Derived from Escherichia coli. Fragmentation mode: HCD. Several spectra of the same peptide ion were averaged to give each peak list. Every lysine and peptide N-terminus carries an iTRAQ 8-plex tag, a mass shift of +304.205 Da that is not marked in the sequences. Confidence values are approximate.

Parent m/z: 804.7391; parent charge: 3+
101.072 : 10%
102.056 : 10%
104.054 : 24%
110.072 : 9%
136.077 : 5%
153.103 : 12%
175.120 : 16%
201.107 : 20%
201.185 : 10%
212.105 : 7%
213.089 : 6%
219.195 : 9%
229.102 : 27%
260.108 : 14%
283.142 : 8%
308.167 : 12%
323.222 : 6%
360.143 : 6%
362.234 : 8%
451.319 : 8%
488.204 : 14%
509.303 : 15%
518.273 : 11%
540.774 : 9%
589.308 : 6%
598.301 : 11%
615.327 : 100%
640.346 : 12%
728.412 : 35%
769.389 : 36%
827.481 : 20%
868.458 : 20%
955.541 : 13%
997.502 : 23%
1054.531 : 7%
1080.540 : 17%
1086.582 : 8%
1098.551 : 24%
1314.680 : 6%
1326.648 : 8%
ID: GFMEVETPMMQVIPGGASAR
ID confidence: 0.99
PTMs: only the fixed ones
Monoisotopic mass: 2411.1954 Da
Explained intensity: 86%
Bond coverage: 14 of 19
Order taken from the database: P8-M9, G15-A19
Interpreted peaks:
m/z 615.327: y7
m/z 769.389: b4
m/z 728.412: y8
m/z 229.102: PM internal
m/z 1098.551: b7
m/z 104.054: imm. M
m/z 997.502: b6
m/z 827.481: y9
m/z 201.107: PM-CO internal
m/z 868.458: b5
m/z 1080.540: b7-H2O
m/z 175.120: y1
m/z 509.303: b2
m/z 260.108: MQ internal
m/z 488.204: PMMQ internal
m/z 955.541: y10
m/z 640.346: b3
m/z 308.167: y7++
m/z 518.273: y6
m/z 598.301: y7-NH3
m/z 102.056: imm. E
m/z 101.072: imm. Q
m/z 283.142: PGGA internal
m/z 362.234: b1
m/z 1326.648: b9
m/z 1086.582: y11
m/z 212.105: PGG internal
m/z 360.143: PMM internal
m/z 1314.680: y13